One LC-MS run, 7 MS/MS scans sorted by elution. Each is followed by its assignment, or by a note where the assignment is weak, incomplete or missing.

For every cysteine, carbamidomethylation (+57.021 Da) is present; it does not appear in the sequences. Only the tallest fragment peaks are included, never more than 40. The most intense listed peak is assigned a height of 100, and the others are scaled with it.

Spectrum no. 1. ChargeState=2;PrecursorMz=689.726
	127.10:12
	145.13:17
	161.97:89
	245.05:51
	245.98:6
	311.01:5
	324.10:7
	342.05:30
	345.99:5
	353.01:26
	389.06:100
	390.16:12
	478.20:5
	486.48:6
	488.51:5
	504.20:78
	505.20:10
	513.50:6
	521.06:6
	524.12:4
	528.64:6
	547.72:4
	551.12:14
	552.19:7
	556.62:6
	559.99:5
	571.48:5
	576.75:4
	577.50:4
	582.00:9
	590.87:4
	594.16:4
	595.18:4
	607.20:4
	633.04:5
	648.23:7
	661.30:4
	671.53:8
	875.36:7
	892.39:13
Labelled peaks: -
Shortlist: no confident match
Precursor neutral mass: 1377.437 Da

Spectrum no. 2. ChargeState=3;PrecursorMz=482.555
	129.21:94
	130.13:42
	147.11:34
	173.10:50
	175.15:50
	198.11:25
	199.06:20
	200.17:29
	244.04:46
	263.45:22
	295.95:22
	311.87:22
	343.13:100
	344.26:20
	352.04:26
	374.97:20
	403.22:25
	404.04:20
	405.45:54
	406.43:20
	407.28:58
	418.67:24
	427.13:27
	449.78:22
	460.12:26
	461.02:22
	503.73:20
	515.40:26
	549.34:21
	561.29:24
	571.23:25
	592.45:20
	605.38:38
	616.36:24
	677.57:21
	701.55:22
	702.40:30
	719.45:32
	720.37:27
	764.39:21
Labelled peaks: -
Shortlist: not identified
Precursor neutral mass: 1444.643 Da

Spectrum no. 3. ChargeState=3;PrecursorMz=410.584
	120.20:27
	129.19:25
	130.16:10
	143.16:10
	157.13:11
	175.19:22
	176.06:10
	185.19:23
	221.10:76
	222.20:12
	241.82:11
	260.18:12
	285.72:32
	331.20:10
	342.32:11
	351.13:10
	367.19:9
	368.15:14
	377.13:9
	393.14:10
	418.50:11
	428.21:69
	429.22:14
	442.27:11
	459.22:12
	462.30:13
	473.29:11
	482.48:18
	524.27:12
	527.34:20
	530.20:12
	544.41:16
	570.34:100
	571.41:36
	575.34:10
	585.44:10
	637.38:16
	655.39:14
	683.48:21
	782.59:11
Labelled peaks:
| m/z | ion |
|---|---|
| 473.29 | y4 |
| 570.34 | y5 +P |
| 285.72 | y5++ |
| 683.48 | y6 +L |
| 782.59 | y7 +V |
| 129.19 | y1-H2O |
| 221.10 | a2 |
| 342.32 | y6++ or y3-H2O |
| 377.13 | b3 or y10+++ |
| 120.20 | Imm-F |
| 571.41 | y5 isotope |
Shortlist:
  TFQAVLPLRGK (0.80)
Precursor neutral mass: 1228.730 Da

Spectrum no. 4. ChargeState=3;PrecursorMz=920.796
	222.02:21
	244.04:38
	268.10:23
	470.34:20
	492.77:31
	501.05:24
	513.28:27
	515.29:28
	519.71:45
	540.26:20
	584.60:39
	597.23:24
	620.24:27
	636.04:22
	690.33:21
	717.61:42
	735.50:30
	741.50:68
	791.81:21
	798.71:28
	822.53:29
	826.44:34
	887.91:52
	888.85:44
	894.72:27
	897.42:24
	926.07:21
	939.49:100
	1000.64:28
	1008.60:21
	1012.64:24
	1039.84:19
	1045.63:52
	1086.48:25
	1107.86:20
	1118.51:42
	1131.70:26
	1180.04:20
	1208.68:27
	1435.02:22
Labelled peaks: -
Shortlist: none found
Precursor neutral mass: 2759.366 Da

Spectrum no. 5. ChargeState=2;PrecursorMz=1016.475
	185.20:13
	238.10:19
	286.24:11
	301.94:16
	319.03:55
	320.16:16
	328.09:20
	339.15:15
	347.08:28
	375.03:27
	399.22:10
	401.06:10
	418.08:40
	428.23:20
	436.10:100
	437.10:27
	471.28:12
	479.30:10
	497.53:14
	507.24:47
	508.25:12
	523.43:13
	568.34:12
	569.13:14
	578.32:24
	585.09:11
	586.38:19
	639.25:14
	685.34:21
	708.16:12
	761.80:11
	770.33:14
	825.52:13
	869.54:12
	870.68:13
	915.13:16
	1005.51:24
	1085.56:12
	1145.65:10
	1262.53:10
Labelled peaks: -
Shortlist: unassigned
Precursor neutral mass: 2030.935 Da

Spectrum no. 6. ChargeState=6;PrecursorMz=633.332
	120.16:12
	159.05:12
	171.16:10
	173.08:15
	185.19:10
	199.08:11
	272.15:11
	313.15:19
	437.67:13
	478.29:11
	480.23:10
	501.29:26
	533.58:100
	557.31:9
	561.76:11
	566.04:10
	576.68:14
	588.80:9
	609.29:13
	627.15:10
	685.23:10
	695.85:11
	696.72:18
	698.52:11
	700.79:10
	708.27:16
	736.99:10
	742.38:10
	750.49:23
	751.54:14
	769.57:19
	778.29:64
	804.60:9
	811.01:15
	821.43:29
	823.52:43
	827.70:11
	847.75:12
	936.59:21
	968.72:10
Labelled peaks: -
Shortlist: no confident match
Precursor neutral mass: 3793.948 Da

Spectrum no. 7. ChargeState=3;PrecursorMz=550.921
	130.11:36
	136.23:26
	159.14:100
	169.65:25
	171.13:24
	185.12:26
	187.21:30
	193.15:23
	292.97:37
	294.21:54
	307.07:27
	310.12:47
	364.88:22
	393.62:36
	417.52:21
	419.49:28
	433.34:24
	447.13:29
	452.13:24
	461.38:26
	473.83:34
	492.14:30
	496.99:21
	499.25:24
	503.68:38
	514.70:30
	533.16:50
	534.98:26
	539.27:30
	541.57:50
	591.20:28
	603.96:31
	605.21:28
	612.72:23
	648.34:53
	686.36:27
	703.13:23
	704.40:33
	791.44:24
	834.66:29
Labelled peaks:
| m/z | ion |
|---|---|
| 648.34 | y6 |
| 417.52 | y8++ +NA |
| 473.83 | y9++ +I |
| 539.27 | y10++ +M |
| 612.72 | y11++ +M[+15.9949] |
| 703.13 | b13++ |
Shortlist:
  TDLPM[+15.9949]MINATEGDAR (0.25)
  TDLPMM[+15.9949]INATEGDAR (0.10)
The peaks do not settle the modification site.
Precursor neutral mass: 1649.741 Da

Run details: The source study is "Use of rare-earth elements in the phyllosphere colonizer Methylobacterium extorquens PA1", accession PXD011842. The origin of the sample is Methylorubrum extorquens PA1. Recorded for this sample: strain: PA1; material: bacterial cells. Digest: trypsin. Which instrument and fragmentation? Orbitrap Fusion and HCD. The fragment scans are low resolution (about ±0.5 m/z).